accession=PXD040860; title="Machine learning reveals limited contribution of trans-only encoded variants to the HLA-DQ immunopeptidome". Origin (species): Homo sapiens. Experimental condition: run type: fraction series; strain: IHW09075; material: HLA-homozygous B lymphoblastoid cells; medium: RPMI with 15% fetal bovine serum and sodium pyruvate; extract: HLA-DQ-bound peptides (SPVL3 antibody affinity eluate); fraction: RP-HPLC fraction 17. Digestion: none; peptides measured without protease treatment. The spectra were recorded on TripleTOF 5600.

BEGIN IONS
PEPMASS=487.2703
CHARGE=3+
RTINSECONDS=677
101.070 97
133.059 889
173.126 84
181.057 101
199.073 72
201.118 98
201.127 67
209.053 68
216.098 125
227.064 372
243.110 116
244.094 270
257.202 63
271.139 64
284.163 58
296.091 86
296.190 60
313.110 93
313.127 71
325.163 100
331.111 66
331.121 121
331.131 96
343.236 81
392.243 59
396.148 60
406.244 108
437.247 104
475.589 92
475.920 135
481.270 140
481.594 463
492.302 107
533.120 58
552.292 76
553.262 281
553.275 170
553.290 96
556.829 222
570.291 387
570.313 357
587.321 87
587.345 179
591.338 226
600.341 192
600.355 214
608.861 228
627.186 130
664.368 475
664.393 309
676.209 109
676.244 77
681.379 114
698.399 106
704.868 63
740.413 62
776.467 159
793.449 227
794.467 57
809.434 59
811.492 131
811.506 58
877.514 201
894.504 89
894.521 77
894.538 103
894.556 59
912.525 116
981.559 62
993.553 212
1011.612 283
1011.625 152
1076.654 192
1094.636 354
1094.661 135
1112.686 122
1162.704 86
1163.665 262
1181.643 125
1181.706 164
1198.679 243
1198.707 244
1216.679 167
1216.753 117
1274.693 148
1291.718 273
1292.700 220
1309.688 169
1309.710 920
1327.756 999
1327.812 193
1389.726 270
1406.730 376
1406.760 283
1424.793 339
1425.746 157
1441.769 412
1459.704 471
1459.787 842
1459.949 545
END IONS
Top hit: QGRLDKLTVTSQN
ID confidence: 0.99
Modified residues: none | Formula: C60H106N20O22 | Calculated mass: 1458.7791 Da | Error: +6.9 ppm | Matched intensity: 47% | Cleavages seen: 9 of 12 | Protein: HLA class II histocompatibility antigen gamma chain (CD74, P04233) | Protein positions: 75-87 | Observed mass: 1458.789 Da
Peaks accounted for: 101.070 (a1); 133.059 (y1); 173.126 (internal TV-CO); 201.127 (internal TV); 216.098 (internal SQ); 243.110 (y2-H2O); 244.094 (y2-NH3); 325.163 (b3-NH3); 331.121 (y3-NH3); 343.236 (internal KLT); 406.244 (b7²⁺); 437.247 (b4-H2O); 481.270 (prec-H2O³⁺); 481.594 (prec-NH3³⁺); 552.292 (b5-H2O); 553.275 (b5-NH3); 556.829 (b10²⁺); 570.291 (b5); 591.338 (b11-H2O²⁺); 600.341 (b11²⁺); 664.368 (b12²⁺); 681.379 (b6-NH3); 698.399 (b6); 793.449 (b7-H2O); 794.467 (b7-NH3); 811.492 (b7); 894.521 (b8-H2O); 912.525 (b8); 993.553 (b9-H2O); 1011.612 (b9); 1094.636 (b10-H2O); 1112.686 (b10); 1181.643 (b11-H2O); 1274.693 (y11); 1309.710 (b12-H2O); 1327.756 (b12); 1459.787 (prec)